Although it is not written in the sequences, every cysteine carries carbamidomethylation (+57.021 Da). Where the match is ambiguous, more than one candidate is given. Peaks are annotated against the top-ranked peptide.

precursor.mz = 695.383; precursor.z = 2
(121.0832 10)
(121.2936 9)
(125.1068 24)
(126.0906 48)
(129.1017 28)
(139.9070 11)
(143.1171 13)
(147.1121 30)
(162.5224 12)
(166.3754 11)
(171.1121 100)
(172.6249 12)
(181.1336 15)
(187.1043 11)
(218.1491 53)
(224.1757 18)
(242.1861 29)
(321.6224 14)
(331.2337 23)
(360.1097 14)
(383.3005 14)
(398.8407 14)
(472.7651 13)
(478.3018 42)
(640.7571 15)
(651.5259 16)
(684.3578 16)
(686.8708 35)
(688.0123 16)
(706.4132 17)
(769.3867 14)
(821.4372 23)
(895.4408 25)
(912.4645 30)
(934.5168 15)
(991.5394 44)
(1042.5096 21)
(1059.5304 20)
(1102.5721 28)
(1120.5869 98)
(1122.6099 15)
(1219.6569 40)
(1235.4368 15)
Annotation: 129.1017 -> y1-H2O | 143.1171 -> a1 | 147.1121 -> y1 | 171.1121 -> b1 | 218.1491 -> y2 | 242.1861 -> a2 | 331.2337 -> y3 | 478.3018 -> y4 | 684.3578 -> b6 | 686.8708 -> parent-NH3++ | 706.4132 -> y6 | 821.4372 -> y7 | 895.4408 -> b8-NH3 | 912.4645 -> b8 | 934.5168 -> y8 | 991.5394 -> y9 | 1042.5096 -> b9-NH3 | 1059.5304 -> b9 | 1102.5721 -> y10-H2O | 1120.5869 -> y10 | 1219.6569 -> y11
Sequences that fit: {"(ac)-KVEGLDLDFLAK": 0.90}
Molecular formula: C64H104N14O20 | Calculated monoisotopic mass: 1388.7551 Da | Explained intensity: 68% | Bonds covered: 10 of 11 | Protein: ATP-dependent zinc metalloprotease FtsH (ftsH, A5FGN4) | Location: 381-392 | Order not shown by the fragments: L7-D8

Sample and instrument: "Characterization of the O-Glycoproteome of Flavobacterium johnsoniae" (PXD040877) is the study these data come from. Taxonomy: Flavobacterium johnsoniae UW101. Cleaved with trypsin. The mass spectrometer used for acquisition was Orbitrap Fusion Lumos.